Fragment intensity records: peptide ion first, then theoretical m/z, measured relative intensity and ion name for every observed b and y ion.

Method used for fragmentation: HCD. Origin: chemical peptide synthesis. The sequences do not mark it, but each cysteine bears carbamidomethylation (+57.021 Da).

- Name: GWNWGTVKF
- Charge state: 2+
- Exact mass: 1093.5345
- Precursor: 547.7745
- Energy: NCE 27
166.086		36.4 [y1+]
244.108		84.6 [b2+]
294.181		38.3 [y2+]
358.151		27.8 [b3+]
369.203		0.9 [y6++]
393.250		7.6 [y3+]
426.224		7.4 [y7++]
465.235		1.0 [b8++]
494.297		8.0 [y4+]
519.264		3.6 [y8++]
544.230		5.7 [b4+]
551.319		51.0 [y5+]
601.252		1.4 [b5+]
702.299		2.7 [b6+]
737.398		44.3 [y6+]
801.368		5.7 [b7+]
851.441		100.0 [y7+]
929.463		1.7 [b8+]

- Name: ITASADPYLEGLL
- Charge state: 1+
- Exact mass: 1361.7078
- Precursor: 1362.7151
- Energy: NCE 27
215.139		1.2 [b2+]
245.186		0.4 [y2+]
286.176		1.6 [b3+]
302.207		0.7 [y3+]
373.208		1.7 [b4+]
431.250		2.4 [y4+]
444.245		1.8 [b5+]
544.334		6.8 [y5+]
559.272		28.8 [b6+]
656.325		2.9 [b7+]
707.397		1.5 [y6+]
804.450		100.0 [y7+]
819.388		39.8 [b8+]
919.477		8.2 [y8+]
932.472		32.7 [b9+]
990.514		2.9 [y9+]
1061.515		32.7 [b10+]
1077.546		2.0 [y10+]
1118.536		27.3 [b11+]
1148.583		2.8 [y11+]
1231.620		24.9 [b12+]
1249.631		0.5 [y12+]

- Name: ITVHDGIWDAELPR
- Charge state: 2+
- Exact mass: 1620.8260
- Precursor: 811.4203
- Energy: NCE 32
175.119		10.0 [y1+]
215.139		12.9 [b2+]
272.172		18.8 [y2+]
385.256		20.6 [y3+]
451.266		13.7 [b4+]
514.298		4.4 [y4+]
566.293		15.1 [b5+]
585.336		53.1 [y5+]
623.315		13.1 [b6+]
654.820		100.0 [y11++]
700.362		19.3 [y6+]
704.354		17.6 [y12++]
736.399		9.9 [b7+]
754.878		16.0 [y13++]
886.442		58.1 [y7+]
922.478		2.5 [b8+]
999.526		13.5 [y8+]
1037.505		8.3 [b9+]
1056.547		82.0 [y9+]
1108.542		2.5 [b10+]
1171.574		98.9 [y10+]
1237.585		6.4 [b11+]
1308.633		32.7 [y11+]
1350.669		3.5 [b12+]
1407.702		9.0 [y12+]
1508.749		1.6 [y13+]

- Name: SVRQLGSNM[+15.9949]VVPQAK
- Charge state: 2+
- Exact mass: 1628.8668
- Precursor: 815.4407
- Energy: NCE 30
147.113		3.7 [y1+]
218.150		9.8 [y2+]
343.209		1.5 [b3+]
346.208		1.4 [y3+]
421.728		1.1 [b8++]
443.261		100.0 [y4+]
495.245		13.1 [b9++]
542.330		6.6 [y5+]
544.779		4.8 [b10++]
594.314		1.6 [b11++]
641.373		1.4 [b6+]
742.388		1.4 [b14++]
842.448		1.6 [b8+]
989.483		1.7 [b9+]
1088.552		6.8 [b10+]
1159.614		13.3 [y11+]
1187.620		64.2 [b11+]

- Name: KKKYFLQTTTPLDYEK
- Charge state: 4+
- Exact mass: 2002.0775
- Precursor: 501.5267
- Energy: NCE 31
129.102		100.0 [b2++]
147.113		44.4 [y1+]
257.197		4.8 [b2+]
276.155		14.0 [y2+]
277.626		1.4 [y4++]
382.695		57.4 [y6++]
404.758		2.4 [b6++]
439.219		16.0 [y3+]
468.787		10.8 [b7++]
483.954		2.2 [b12+++]
519.311		15.5 [b8++]
554.246		52.4 [y4+]
569.835		20.3 [b9++]
620.358		45.1 [b10++]
667.330		26.7 [y5+]
695.424		6.5 [b5+]
764.383		46.2 [y6+]
865.430		3.8 [y7+]

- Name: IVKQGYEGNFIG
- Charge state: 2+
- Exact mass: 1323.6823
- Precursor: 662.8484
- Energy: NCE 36
189.123		52.7 [y2+]
213.160		33.2 [b2+]
341.255		7.1 [b3+]
469.313		27.1 [b4+]
495.256		9.6 [b9++]
526.335		7.3 [b5+]
689.398		12.1 [b6+]
818.441		15.4 [b7+]
875.462		18.7 [b8+]
989.505		100.0 [b9+]
1112.537		16.0 [y10+]
1136.573		31.1 [b10+]

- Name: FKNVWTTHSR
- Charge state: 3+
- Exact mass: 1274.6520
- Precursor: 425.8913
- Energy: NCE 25
175.119		4.6 [y1+]
200.109		15.1 [y3++]
250.632		16.3 [y4++]
262.151		16.4 [y2+]
276.171		31.2 [b2+]
301.156		13.9 [y5++]
338.184		9.5 [b5++]
388.708		4.8 [b6++]
390.214		9.2 [b3+]
394.196		42.4 [y6++]
399.210		42.6 [y3+]
443.730		17.5 [y7++]
489.282		9.0 [b4+]
500.258		60.0 [y4+]
500.752		100.0 [y8++]
564.799		67.9 [y9++]
601.305		73.4 [y5+]
675.361		8.8 [b5+]
787.385		66.8 [y6+]
886.453		3.3 [y7+]

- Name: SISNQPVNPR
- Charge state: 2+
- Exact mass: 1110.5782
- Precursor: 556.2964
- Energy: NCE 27
175.119		1.3 [y1+]
201.123		22.7 [b2+]
272.172		23.2 [y2+]
288.155		6.2 [b3+]
291.672		1.9 [y5++]
355.701		3.4 [y6++]
386.215		11.7 [y3+]
402.198		5.2 [b4+]
412.722		2.2 [y7++]
456.238		6.1 [y8++]
485.283		3.6 [y4+]
512.780		0.8 [y9++]
530.257		13.1 [b5+]
582.336		100.0 [y5+]
627.310		0.3 [b6+]
710.394		12.4 [y6+]
726.378		0.6 [b7+]
824.437		7.7 [y7+]
840.421		0.9 [b8+]
911.469		35.1 [y8+]

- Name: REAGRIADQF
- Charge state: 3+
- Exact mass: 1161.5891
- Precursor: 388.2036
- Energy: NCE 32
166.086		28.3 [y1+]
285.659		34.8 [b5++]
342.201		6.7 [b6++]
357.188		1.8 [b3+]
377.720		14.1 [b7++]
414.210		3.8 [b4+]
435.233		100.0 [b8++]
499.262		8.9 [b9++]

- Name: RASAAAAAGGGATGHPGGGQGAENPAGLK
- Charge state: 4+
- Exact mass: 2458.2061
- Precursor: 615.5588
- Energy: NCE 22
147.113		2.2 [y1+]
260.197		0.6 [y2+]
264.648		9.3 [b6++]
300.167		70.0 [b7++]
317.218		1.9 [y3+]
335.685		83.9 [b8++]
364.196		63.5 [b9++]
364.701		22.7 [y7++]
386.215		0.7 [b4+]
392.707		32.2 [b10++]
400.219		1.5 [y8++]
421.217		30.9 [b11++]
428.730		5.3 [y9++]
456.736		14.1 [b12++]
457.252		11.1 [b5+]
485.308		4.9 [y5+]
492.759		1.7 [y10++]
507.260		10.6 [b13++]
516.590		0.9 [y17+++]
528.289		40.4 [b6+]
535.261		0.9 [b20+++]
540.269		2.4 [y18+++]
554.268		5.6 [b21+++]
559.276		3.9 [y19+++]
577.947		1.1 [b22+++]
578.284		14.4 [y20+++]
578.291		14.4 [y13++]
597.291		27.9 [y21+++]
599.326		100.0 [b7+]
604.300		3.6 [b15++]
620.961		28.6 [b23+++]
620.970		28.6 [y22+++]
626.818		8.0 [y14++]
644.649		5.5 [y23+++]
668.328		1.4 [y24+++]
670.363		32.7 [b8+]
695.347		1.5 [y15++]
709.848		0.9 [b18++]
723.858		27.8 [y16++]
727.385		12.8 [b9+]
728.394		13.3 [y7+]
738.359		2.0 [b19++]
774.382		40.7 [y17++]
784.406		3.9 [b10+]
799.431		2.5 [y8+]
802.388		4.4 [b20++]
809.900		17.8 [y18++]
830.899		4.3 [b21++]
838.411		41.5 [y19++]
841.427		4.3 [b11+]
856.452		8.9 [y9+]
866.417		1.3 [b22++]
866.922		55.0 [y20++]
895.432		92.7 [y21++]
912.465		1.3 [b12+]
930.938		15.3 [b23++]
930.951		15.3 [y22++]
966.470		1.7 [y23++]
987.960		0.8 [b24++]
1252.628		2.5 [y14+]

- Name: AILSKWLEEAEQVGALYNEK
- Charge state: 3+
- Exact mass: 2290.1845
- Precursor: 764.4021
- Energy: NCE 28
147.113		2.5 [y1+]
185.128		21.2 [b2+]
276.155		3.1 [y2+]
298.213		6.5 [b3+]
385.245		3.5 [b4+]
390.198		11.6 [y3+]
397.706		0.6 [y7++]
447.240		3.3 [y8++]
471.276		0.4 [b8++]
511.269		1.8 [y9++]
513.340		2.8 [b5+]
535.798		8.4 [b9++]
553.262		20.2 [y4+]
571.316		9.1 [b10++]
575.791		0.5 [y10++]
635.838		12.3 [b11++]
666.346		13.6 [y5+]
699.419		3.8 [b6+]
699.867		9.8 [b12++]
737.383		14.8 [y6+]
749.401		7.6 [b13++]
777.912		3.5 [b14++]
794.404		100.0 [y7+]
812.503		11.3 [b7+]
893.473		26.9 [y8+]
941.545		8.2 [b8+]
953.981		0.8 [y16++]
997.497		2.7 [y17++]
1021.531		10.0 [y9+]
1054.039		7.2 [y18++]
1070.588		9.1 [b9+]
1141.625		8.9 [b10+]
1150.574		3.3 [y10+]
1221.611		1.1 [y11+]
1270.668		8.3 [b11+]
1350.654		0.8 [y12+]
1398.726		5.0 [b12+]
1479.696		0.7 [y13+]

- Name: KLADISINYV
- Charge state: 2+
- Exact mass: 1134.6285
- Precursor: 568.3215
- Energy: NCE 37
118.086		44.5 [y1+]
242.186		6.3 [b2+]
281.150		74.0 [y2+]
313.223		23.4 [b3+]
395.193		4.5 [y3+]
428.250		57.1 [b4+]
541.334		51.5 [b5+]
628.366		100.0 [b6+]
741.451		49.2 [b7+]
855.493		65.9 [b8+]
1018.557		4.8 [b9+]

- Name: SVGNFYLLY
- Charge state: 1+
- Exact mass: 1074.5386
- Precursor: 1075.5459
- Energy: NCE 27
187.108		15.7 [b2+]
295.165		40.9 [y2+]
358.172		34.1 [b4+]
408.249		6.9 [y3+]
505.241		100.0 [b5+]
571.313		13.2 [y4+]
668.304		71.7 [b6+]
781.388		87.8 [b7+]
894.472		68.2 [b8+]

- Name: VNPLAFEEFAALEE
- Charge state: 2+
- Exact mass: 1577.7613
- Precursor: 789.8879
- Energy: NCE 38
148.060		70.7 [y1+]
214.119		100.0 [b2+]
277.103		26.6 [y2+]
311.171		31.2 [b3+]
390.187		12.1 [y3+]
424.255		25.7 [b4+]
495.293		24.2 [b5+]
642.361		20.3 [b6+]
771.404		15.0 [b7+]
900.446		42.4 [b8+]
1047.515		12.3 [b9+]
1118.552		5.7 [b10+]